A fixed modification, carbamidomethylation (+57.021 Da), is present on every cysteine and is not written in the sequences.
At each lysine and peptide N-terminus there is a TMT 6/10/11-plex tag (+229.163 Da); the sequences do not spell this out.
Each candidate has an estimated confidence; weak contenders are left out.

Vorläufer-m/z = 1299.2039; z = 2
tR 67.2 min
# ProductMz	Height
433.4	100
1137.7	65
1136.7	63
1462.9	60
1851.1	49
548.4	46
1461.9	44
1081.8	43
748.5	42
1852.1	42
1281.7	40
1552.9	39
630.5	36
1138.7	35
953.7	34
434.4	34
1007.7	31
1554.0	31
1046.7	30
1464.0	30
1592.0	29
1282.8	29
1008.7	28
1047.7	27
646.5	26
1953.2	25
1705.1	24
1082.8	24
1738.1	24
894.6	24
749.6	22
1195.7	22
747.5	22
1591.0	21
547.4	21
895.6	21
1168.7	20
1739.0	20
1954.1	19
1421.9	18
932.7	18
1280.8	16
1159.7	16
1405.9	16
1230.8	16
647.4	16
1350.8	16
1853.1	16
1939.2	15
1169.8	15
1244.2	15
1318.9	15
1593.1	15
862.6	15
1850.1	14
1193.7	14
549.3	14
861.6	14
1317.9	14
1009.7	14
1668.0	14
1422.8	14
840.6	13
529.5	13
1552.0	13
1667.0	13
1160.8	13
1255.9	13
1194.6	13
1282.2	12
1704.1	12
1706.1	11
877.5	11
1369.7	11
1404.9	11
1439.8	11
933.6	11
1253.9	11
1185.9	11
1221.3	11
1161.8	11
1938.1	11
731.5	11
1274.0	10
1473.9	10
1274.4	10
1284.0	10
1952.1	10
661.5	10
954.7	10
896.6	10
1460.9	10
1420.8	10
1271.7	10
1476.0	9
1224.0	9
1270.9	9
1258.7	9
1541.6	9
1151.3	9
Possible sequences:
1. MWVTFLEGSSALNALSLN[+0.9840]GK, probability 98%
Formula: C112[13C]8H191N25[15N]2O34S
Error: -1.7 ppm
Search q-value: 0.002
From protein: Synaptojanin-1 (Synj1, Q8CHC4)
Residues: 938-957
Organism: Mus musculus
Stretches of unproven order: M1-W2, G19-K20
Ions assigned:
m/z 433.4: y2 +GK
m/z 548.4: y3 +N[+0.9840]
m/z 661.5: y4 +L
m/z 748.5: y5 +S
m/z 861.6: y6 +L
m/z 932.7: y7 +A
m/z 1046.7: y8 +N
m/z 1159.7: y9 +L
m/z 1230.8: y10 +A
m/z 1317.9: y11 +S
m/z 1404.9: y12 +S
m/z 1461.9: y13 +G
m/z 1591.0: y14 +E
m/z 1704.1: y15 +L
m/z 1851.1: y16 +F
m/z 1952.1: y17 +T
m/z 547.4: b2 +MW
m/z 646.5: b3 +V
m/z 747.5: b4 +T
m/z 894.6: b5 +F
m/z 1007.7: b6 +L
m/z 1136.7: b7 +E
m/z 1193.7: b8 +G
m/z 1280.8: b9 +S
m/z 1552.0: b12 +SAL
m/z 1850.1: b15 +NAL
m/z 1420.8: b11-H2O
m/z 731.5: y5-NH3 or y13++
m/z 434.4: y2 M+1
m/z 549.3: y3 M+1
m/z 749.6: y5 M+1
m/z 933.6: y7 M+1
m/z 1160.8: y9 M+1
m/z 1194.6: b8 M+1
m/z 1852.1: y16 M+1

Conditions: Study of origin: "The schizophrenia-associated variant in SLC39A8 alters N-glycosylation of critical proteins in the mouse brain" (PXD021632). Species of origin: Mus musculus. The study asks whether the schizophrenia-associated A391T variant of the manganese transporter SLC39A8 changes protein N-glycosylation in the brain, using homozygous knock-in mice compared with wild type. Cortex N-glycopeptides from several mice were enriched, TMT-labelled, pooled and fractionated by high-pH reversed phase. These runs are fractions of one multiplexed pool. Experimental condition: material: cerebral cortex; time: adult; extract: N-glycopeptides (HILIC and multi-lectin enrichment, PNGase F deglycosylated); fraction: 15. Digestion enzyme: trypsin. Measured on Orbitrap Fusion Lumos (CID). The fragment scans are low resolution (about ±0.5 m/z).